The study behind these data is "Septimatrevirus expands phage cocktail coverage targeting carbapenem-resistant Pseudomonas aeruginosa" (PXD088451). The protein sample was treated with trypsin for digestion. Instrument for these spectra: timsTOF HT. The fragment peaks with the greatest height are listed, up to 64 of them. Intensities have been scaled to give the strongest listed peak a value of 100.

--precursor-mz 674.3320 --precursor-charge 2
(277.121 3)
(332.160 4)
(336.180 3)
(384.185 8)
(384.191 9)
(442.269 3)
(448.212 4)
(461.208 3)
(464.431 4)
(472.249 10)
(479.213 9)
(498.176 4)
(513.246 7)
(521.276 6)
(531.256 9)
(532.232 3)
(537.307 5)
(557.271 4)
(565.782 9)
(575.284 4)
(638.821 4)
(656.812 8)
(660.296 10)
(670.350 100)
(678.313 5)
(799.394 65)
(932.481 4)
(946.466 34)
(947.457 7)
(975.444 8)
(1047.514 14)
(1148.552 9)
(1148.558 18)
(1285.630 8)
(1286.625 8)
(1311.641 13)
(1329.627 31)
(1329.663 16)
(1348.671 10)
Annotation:
472.25	y4
670.35	y6
799.39	y7
946.47	y8
1047.51	y9
1148.56	y10
638.82	y11(2+)
678.31	b6
565.78	y10-H2O(2+)
384.19	b4-H2O
531.26	b5-H2O
532.23	b5-NH3
660.30	b6-H2O
277.12	int(FE)
479.21	int(TTFE)
Call: AQTTFEPTPAER [99%]
Monoisotopic mass: 1346.6466 Da
Error: +2.1 ppm
Share of listed intensity explained: 62%
Bond coverage: 7 of 11
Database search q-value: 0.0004
Precursor neutral mass: 1346.649 Da
Residues the ladder does not order: P7-T8, P9-R12